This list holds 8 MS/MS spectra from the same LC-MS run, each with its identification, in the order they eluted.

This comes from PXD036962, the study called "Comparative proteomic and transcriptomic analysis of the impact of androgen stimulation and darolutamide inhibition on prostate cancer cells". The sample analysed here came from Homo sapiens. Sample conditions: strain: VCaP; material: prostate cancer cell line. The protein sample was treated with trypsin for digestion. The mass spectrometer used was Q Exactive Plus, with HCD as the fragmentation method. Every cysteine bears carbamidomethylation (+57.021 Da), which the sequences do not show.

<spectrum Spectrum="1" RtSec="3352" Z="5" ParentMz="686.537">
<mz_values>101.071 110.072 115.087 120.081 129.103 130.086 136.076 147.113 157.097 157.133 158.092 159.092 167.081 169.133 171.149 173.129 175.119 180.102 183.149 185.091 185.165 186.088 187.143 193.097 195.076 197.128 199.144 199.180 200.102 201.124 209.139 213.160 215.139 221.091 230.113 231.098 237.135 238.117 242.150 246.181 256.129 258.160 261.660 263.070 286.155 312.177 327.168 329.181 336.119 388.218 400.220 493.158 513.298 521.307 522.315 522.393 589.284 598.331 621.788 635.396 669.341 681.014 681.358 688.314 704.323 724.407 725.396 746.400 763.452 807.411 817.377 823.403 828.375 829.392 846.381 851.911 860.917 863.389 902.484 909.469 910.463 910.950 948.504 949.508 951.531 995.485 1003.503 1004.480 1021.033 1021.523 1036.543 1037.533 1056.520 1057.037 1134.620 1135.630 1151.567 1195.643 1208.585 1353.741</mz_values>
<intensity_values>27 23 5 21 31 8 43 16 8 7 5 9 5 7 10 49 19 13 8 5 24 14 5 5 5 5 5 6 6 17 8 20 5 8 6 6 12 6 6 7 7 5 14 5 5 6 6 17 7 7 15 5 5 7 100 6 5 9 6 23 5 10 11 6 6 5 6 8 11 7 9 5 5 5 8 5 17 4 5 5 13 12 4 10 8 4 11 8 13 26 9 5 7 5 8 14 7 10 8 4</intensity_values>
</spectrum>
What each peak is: 101.071 immonium Q | 110.072 immonium H | 120.081 immonium F | 158.092 y1-NH3 | 173.129 a2 | 175.119 y1 | 201.124 b2 | 230.113 internal SAA | 238.117 internal PSA-H2O | 256.129 internal PSA | 261.660 y4++ | 312.177 y2 | 327.168 internal PSAA | 329.181 b3 | 400.220 b4 | 493.158 internal TEM[Oxidation]D | 513.298 b5 | 522.315 y4 | 598.331 y10++ | 635.396 y5 | 681.014 y18+++ | 688.314 internal PSQTHH | 725.396 b7-H2O | 763.452 y6 | 951.531 y8 | 1021.033 y18++ | 1056.520 y19++ | 1195.643 y10 | 1353.741 y12
First choice: SLQALTEM[Oxidation]DGPSAAPSQTHHSAPFSTQIPLHR
Posterior probability: 0.90
Intensity explained: 42%
Bonds covered: 14 of 31
Observed mass: 3427.649 Da

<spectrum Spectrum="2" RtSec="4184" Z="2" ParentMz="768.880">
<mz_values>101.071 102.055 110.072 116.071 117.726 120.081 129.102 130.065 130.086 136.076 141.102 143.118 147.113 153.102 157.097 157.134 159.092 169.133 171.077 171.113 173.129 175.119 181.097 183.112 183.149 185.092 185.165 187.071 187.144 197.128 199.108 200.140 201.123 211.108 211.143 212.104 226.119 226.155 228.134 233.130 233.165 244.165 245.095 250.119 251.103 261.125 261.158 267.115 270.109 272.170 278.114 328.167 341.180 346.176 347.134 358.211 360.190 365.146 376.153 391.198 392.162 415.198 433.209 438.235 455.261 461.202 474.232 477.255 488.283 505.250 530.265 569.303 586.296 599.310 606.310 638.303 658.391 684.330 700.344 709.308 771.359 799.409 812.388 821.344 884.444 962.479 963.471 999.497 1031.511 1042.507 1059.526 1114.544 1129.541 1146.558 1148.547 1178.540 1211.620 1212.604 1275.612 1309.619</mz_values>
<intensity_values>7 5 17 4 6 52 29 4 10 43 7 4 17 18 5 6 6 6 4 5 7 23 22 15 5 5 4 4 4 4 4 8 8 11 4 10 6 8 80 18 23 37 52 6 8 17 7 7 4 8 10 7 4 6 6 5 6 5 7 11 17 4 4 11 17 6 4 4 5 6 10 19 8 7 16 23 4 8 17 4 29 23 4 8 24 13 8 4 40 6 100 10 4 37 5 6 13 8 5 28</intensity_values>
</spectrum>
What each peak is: 120.081 immonium F | 136.076 immonium Y | 175.119 y1 | 200.140 a2 | 211.108 b2-NH3 | 228.134 b2 | 347.134 internal NYS-H2O | 360.190 internal PYV | 365.146 internal NYS | 391.198 b3 | 461.202 b4-NH3 | 474.232 internal PYVN | 530.265 y8++ | 586.296 y4 | 700.344 y5 | 799.409 y6 | 962.479 y7 | 1042.507 y8-NH3 | 1059.526 y8 | 1129.541 y9-NH3 | 1146.558 y9 | 1309.619 y10
First choice: INYSPYVNYFTR
Posterior probability: 0.99
Intensity explained: 38%
Bonds covered: 8 of 11
Observed mass: 1535.745 Da
Further peaks fit a co-eluting peptide: FLPM[Oxidation]FLSDNPNPK (2+), giving 147.113 y1 | 244.165 y2 | 261.158 b2 | 358.211 b3 | 455.261 y4 | 505.250 b4 | 569.303 y5 | 684.330 y6 | 771.359 y7 | 884.444 y8 | 1031.511 y9 | 1275.612 y11

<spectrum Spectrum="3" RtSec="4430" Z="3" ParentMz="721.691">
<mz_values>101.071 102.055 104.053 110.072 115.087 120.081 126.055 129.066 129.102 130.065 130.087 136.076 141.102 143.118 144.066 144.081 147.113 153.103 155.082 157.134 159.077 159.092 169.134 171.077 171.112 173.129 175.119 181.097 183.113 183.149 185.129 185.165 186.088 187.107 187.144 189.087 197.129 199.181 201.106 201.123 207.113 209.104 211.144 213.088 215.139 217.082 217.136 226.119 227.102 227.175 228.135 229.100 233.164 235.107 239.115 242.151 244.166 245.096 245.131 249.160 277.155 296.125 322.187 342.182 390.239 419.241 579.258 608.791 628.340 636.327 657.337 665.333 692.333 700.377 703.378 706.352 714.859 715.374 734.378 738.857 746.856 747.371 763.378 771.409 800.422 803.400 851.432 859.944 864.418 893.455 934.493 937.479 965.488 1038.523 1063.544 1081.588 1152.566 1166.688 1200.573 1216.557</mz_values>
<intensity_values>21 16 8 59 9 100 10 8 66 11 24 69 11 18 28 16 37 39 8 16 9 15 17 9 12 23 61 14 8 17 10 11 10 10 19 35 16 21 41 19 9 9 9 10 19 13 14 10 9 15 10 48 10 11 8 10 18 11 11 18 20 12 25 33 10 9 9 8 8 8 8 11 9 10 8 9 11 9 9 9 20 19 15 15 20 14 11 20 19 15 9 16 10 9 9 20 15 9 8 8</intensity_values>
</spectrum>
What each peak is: 101.071 immonium Q | 102.055 immonium E | 104.053 immonium M | 110.072 immonium H | 136.076 immonium Y | 175.119 y1 | 189.087 a2 | 217.082 b2 | 296.125 b3-H2O | 342.182 internal PML | 390.239 internal LLY | 579.258 y4 | 608.791 y10++ | 628.340 y5-CH4SO | 665.333 y11++ | 692.333 y5 | 714.859 y12-CH4SO++ | 746.856 y12++ | 763.378 y6 | 771.409 y13-CH4SO++ | 800.422 y7-CH4SO | 803.400 y13++ | 851.432 y14-NH3++ | 859.944 y14++ | 864.418 y7 | 937.479 y8-CH4SO | 965.488 y16-NH3++ | 1038.523 y9-CH4SO | 1152.566 y10-CH4SO | 1216.557 y10
First choice: DTPMLLYLNTHTALEQM[Oxidation]R
Posterior probability: 0.99
Intensity explained: 34%
Bonds covered: 11 of 17
Observed mass: 2162.051 Da

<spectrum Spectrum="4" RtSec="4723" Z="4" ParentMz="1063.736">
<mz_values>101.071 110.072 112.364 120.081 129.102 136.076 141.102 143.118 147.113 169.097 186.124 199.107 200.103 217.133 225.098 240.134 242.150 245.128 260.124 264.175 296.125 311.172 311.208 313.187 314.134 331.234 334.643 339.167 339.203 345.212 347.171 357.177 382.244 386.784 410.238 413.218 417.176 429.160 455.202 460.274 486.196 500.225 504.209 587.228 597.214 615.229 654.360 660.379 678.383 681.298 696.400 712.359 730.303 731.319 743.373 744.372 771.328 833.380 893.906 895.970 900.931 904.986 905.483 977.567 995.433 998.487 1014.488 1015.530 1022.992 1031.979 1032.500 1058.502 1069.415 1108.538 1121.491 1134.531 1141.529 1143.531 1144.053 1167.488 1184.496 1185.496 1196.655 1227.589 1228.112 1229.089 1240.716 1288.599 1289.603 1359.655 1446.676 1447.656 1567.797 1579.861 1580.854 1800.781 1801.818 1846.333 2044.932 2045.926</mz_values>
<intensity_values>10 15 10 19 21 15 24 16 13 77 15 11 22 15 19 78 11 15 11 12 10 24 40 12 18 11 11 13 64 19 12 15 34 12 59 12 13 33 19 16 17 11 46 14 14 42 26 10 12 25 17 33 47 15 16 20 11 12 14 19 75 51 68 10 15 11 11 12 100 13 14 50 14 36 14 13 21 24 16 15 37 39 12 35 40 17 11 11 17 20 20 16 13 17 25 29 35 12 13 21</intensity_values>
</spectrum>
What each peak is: 110.072 immonium H | 120.081 immonium F | 129.102 y1-H2O | 147.113 y1 | 240.134 internal PAA | 242.150 internal AAV | 296.125 internal PTD-H2O | 313.187 internal AAVA | 314.134 internal PTD | 331.234 y3 | 339.167 b4-H2O | 339.203 internal PAAV | 357.177 b4 | 410.238 internal PAAVA | 413.218 internal APFP | 417.176 internal PTAM[Oxidation] | 429.160 internal PTDD | 455.202 internal PWGN | 460.274 y4 | 486.196 b5-H2O | 504.209 b5 | 681.298 internal PEPWGN | 712.359 y6 | 730.303 b7 | 900.931 y16++ | 995.433 b9-H2O | 1014.488 y18-NH3++ | 1022.992 y18++ | 1058.502 y19++ | 1134.531 y21-H2O++ | 1141.529 y10 | 1167.488 b11-NH3 | 1184.496 b11 | 1185.496 b11 13C | 1227.589 y23++ | 1288.599 y11 | 1289.603 y11 13C | 1359.655 y12 | 1446.676 y13 | 2044.932 b39-NH3++
First choice: SPTAM[Oxidation]PEPWGNPTDDGEPAAVAPFPAWSAFGKEDHDEALK
Posterior probability: 0.90
Intensity explained: 48%
Bonds covered: 16 of 39
Observed mass: 4250.915 Da

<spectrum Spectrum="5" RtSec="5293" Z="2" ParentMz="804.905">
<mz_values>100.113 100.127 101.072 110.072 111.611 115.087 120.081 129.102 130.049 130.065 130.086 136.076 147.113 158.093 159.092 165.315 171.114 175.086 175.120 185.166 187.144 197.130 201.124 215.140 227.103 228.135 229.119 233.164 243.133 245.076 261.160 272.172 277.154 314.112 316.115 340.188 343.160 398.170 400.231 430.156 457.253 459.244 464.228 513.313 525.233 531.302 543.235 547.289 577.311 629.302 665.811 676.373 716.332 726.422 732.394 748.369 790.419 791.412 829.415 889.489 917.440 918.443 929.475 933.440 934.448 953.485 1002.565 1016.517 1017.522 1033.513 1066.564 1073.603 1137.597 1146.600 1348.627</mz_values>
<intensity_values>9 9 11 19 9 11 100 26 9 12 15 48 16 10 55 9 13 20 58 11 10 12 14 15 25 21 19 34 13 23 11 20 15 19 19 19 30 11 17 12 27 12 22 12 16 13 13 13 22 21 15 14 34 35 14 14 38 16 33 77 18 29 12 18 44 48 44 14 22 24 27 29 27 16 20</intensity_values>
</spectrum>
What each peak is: 136.076 immonium Y | 158.093 y1-NH3 | 175.120 y1 | 228.135 b3 | 316.115 internal DEA | 343.160 b4 | 400.231 y4-CH4SO | 464.228 y4 | 513.313 y5-CH4SO | 525.233 b6-H2O | 543.235 b6 | 577.311 y5 | 676.373 y6 | 726.422 y7-CH4SO | 790.419 y7 | 889.489 y8-CH4SO | 933.440 b9 | 953.485 y8 | 1002.565 y9-CH4SO | 1066.564 y9 | 1073.603 y10-CH4SO | 1137.597 y10
First choice: GGLDEALYNVIAM[Oxidation]AR
Posterior probability: 0.99
Intensity explained: 38%
Bonds covered: 10 of 14
Observed mass: 1607.795 Da

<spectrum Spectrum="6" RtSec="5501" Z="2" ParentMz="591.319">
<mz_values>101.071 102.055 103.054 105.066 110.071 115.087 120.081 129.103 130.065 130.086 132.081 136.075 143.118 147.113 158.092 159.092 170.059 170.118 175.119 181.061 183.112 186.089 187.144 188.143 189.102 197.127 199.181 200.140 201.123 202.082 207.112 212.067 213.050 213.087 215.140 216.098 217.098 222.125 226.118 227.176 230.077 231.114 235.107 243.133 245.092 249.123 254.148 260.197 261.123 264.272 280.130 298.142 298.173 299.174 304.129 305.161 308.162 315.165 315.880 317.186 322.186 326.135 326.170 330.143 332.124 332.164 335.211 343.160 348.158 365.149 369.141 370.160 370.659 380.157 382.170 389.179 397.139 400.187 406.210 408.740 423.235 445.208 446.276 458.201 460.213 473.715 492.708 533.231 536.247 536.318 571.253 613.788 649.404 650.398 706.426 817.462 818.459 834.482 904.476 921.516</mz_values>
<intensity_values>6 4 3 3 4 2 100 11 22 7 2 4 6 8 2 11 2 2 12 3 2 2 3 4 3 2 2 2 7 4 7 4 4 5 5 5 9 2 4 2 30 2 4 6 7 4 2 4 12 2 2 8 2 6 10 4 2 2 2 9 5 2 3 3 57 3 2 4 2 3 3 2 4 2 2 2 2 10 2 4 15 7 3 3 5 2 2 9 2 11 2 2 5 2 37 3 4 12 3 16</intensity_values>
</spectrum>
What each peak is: 101.071 immonium Q | 120.081 immonium F | 158.092 y1-NH3 | 175.119 y1 | 261.123 b2 | 299.174 internal QGL | 305.161 y2-NH3 | 322.186 y2 | 330.143 b3-H2O | 348.158 b3 | 406.210 y3-NH3 | 408.740 y7-H2O++ | 423.235 y3 | 458.201 b4-H2O | 533.231 b5 | 536.318 y4 | 649.404 y5 | 706.426 y6 | 817.462 y7-NH3 | 834.482 y7 | 921.516 y8
First choice: [Acetyl]-AFSQGLLTFR
Posterior probability: 0.99
Intensity explained: 40%
Bonds covered: 8 of 9
Observed mass: 1180.623 Da

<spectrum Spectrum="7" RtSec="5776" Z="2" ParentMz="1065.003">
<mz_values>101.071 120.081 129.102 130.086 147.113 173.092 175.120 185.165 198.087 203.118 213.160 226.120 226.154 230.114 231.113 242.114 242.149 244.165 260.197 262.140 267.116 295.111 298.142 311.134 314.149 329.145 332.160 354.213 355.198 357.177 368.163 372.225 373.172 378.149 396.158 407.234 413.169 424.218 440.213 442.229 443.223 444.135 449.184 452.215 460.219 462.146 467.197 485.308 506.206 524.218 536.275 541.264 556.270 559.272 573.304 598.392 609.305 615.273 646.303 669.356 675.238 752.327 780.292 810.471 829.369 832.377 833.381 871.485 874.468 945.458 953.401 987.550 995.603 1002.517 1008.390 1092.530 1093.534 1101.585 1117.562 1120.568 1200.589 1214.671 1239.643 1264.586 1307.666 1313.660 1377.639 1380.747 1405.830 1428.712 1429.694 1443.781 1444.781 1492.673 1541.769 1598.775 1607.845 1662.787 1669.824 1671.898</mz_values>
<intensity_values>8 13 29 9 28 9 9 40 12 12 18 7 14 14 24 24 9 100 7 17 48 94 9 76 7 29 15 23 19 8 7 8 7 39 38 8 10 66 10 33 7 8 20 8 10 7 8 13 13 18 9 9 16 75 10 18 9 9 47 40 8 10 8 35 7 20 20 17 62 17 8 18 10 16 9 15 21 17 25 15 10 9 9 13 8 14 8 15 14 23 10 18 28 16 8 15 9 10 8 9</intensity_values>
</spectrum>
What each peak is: 101.071 immonium Q | 120.081 immonium F | 129.102 y1-H2O | 130.086 y1-NH3 | 147.113 y1 | 226.154 y2-H2O | 230.114 internal TAG | 231.113 b2-CH4SO | 242.149 internal AGI | 244.165 y2 | 267.116 a2 | 295.111 b2 | 332.160 b3-CH4SO | 354.213 y3-H2O | 355.198 y3-NH3 | 357.177 internal AGID | 368.163 a3 | 372.225 y3 | 378.149 b3-H2O | 396.158 b3 | 449.184 b4-H2O | 460.219 b5-CH4SO | 467.197 b4 | 485.308 y4 | 506.206 b5-H2O | 524.218 b5 | 559.272 y10++ | 573.304 b6-CH4SO | 598.392 y5 | 752.327 b7 | 871.485 y8 | 1002.517 y9 | 1117.562 y10 | 1200.589 y11-CH4SO | 1264.586 y11 | 1428.712 y13-CH4SO | 1662.787 y15
First choice: M[Oxidation]FTAGIDLM[Oxidation]DMASDILQPK
Posterior probability: 0.99
Intensity explained: 44%
Bonds covered: 14 of 18
Observed mass: 2127.991 Da

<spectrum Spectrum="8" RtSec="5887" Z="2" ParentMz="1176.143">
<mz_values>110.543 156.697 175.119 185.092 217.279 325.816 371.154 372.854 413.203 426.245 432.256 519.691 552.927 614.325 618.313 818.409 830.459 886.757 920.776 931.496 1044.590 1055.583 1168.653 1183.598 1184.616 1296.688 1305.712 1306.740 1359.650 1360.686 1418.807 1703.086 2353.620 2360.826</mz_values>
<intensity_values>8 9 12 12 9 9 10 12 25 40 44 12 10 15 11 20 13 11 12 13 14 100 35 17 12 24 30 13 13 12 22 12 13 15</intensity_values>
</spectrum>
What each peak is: 175.119 y1 | 185.092 internal PS | 371.154 internal PSEG | 432.256 y4 | 618.313 y6 | 830.459 y8 | 1055.583 y10 | 1168.653 y11 | 1183.598 b11 | 1296.688 b12 | 1305.712 y12 | 1418.807 y13
First choice: [Gln->pyro-Glu]-QPIPSEGLQLHLPQVLADAVSR
Posterior probability: 0.90
Intensity explained: 52%
Bonds covered: 8 of 21
Observed mass: 2350.271 Da